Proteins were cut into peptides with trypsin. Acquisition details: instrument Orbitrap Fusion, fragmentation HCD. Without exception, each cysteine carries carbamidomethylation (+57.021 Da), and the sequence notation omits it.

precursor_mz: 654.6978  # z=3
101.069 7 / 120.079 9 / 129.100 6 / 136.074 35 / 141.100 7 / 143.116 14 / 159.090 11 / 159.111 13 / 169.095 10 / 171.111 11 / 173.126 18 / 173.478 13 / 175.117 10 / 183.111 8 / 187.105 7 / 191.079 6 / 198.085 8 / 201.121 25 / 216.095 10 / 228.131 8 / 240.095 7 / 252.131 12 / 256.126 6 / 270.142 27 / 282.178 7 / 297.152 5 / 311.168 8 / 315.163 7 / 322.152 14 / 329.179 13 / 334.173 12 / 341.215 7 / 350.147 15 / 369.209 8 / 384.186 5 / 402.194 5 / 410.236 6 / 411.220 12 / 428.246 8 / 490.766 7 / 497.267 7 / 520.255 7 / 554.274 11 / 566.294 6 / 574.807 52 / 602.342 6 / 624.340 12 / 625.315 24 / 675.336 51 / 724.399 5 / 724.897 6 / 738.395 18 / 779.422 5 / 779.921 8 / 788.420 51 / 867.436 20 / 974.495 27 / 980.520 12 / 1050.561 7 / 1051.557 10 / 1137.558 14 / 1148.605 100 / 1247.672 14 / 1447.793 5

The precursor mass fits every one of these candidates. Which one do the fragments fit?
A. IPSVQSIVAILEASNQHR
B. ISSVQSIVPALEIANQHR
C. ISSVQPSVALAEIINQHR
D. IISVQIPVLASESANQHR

ISSVQSIVPALEIANQHR, option B. b and y ions with a match: 2 for A, 16 for B, 8 for C and 3 for D.

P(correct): 99%
Peaks accounted for: 175.117 (y1 +R), 554.274 (y4 +NQH), 625.315 (y5 +A), 738.395 (y6 +I), 867.436 (y7 +E), 980.520 (y8 +L), 490.766 (y8++), 1051.557 (y9 +A), 1148.605 (y10 +P), 574.807 (y10++), 1247.672 (y11 +V), 624.340 (y11++), 1447.793 (y13 +SI), 724.399 (y13++), 788.420 (y14++ +Q), 201.121 (b2 +IS), 566.294 (y10-NH3++), 779.422 (y14-H2O++), 779.921 (y14-NH3++), 183.111 (b2-H2O), 270.142 (b3-H2O), 369.209 (b4-H2O), 497.267 (b5-H2O), 173.126 (a2), 141.100 (internal PA-CO), 159.111 (internal SV-CO), 169.095 (internal PA), 187.105 (internal SV), 198.085 (internal QS-H2O), 216.095 (internal QS), 228.131 (internal VQ), 282.178 (internal PAL), 297.152 (internal SVQ-H2O), 311.168 (internal QSI-H2O), 315.163 (internal SVQ), 329.179 (internal QSI), 402.194 (internal SSVQ), 411.220 (internal PALE), 428.246 (internal VQSI), 101.069 (Q immonium), 724.897 (y13++ 13C)
Likely co-fragmented peptide: AVYWLGNDTLR/2 at m/z 654.34, with 171.111 (b2), 334.173 (b3), 520.255 (b4), 675.336 (y6), 974.495 (y8), 1137.558 (y9)